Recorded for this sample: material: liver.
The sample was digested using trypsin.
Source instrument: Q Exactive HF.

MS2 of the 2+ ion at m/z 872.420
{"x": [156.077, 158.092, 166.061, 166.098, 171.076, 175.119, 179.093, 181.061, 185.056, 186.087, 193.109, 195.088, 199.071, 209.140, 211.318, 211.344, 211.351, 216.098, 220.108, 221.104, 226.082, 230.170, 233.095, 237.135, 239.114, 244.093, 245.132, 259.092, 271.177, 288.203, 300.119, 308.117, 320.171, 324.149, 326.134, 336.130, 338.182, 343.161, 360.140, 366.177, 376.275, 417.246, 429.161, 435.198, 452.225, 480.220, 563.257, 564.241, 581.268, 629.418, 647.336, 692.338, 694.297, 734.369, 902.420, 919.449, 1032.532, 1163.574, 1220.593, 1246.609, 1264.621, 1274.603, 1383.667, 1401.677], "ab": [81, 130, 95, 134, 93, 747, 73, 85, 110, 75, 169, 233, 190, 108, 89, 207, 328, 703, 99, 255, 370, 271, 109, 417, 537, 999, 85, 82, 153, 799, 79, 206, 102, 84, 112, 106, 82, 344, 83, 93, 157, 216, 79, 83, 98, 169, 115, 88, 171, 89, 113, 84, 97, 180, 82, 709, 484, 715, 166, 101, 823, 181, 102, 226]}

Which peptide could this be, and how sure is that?
NEVHTMLGQSTEEIR - secure, 99%

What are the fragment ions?
- 175.119: y1
- 288.203: y2
- 417.246: y3
- 647.336: y5
- 734.369: y6
- 919.449: y8
- 1032.532: y9
- 1163.574: y10
- 1264.621: y11
- 1401.677: y12
- 244.093: b2
- 343.161: b3
- 480.220: b4
- 581.268: b5
- 158.092: y1-NH3
- 271.177: y2-NH3
- 902.420: y8-NH3
- 1246.609: y11-H2O
- 1383.667: y12-H2O
- 692.338: y12-H2O^2
- 226.082: b2-H2O
- 326.134: b3-NH3
- 563.257: b5-H2O
- 564.241: b5-NH3
- 694.297: b6-H2O
- 216.098: a2
- 452.225: a4
- 186.087: internal GQ
- 209.140: internal VH-CO
- 221.104: internal HT-H2O
- 233.095: internal TM
- 237.135: internal VH
- 239.114: internal HT
- 245.132: internal ML
- 259.092: internal EE
- 320.171: internal VHT-H2O
- 338.182: internal VHT
- 360.140: internal TEE
- 366.177: internal EVH

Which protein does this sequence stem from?
Apolipoprotein E (Apoe, P08226), residues 130 to 144.

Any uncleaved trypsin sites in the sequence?
Zero.

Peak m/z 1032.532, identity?
The signal at m/z 1032.532 is annotated y9: the last 9 residues (LGQSTEEIR), charge 1+.

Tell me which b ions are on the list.
b2, b3, b4 and b5.